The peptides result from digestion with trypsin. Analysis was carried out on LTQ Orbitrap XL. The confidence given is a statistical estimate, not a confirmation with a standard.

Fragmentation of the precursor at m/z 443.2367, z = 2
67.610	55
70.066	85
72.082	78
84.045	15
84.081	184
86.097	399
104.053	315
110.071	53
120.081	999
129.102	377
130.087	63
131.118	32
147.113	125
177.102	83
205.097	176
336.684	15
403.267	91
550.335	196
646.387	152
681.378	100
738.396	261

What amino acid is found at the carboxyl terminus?
Lysine, symbol K.

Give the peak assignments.
147.113 y1+
403.267 y4+
550.335 y5+
681.378 y6+
738.396 y7+
205.097 b2+
129.102 y1-H2O+
130.087 y1-NH3+
177.102 a2+
84.081 imm K-NH3
104.053 imm M
120.081 imm F

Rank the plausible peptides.
FGMFGAKK
Conf.: very high

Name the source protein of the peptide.
Large ribosomal subunit protein bL31 (rpmE, Q88CU3), residues 64 to 71.

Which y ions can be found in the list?
y1, y4, y5, y6 and y7.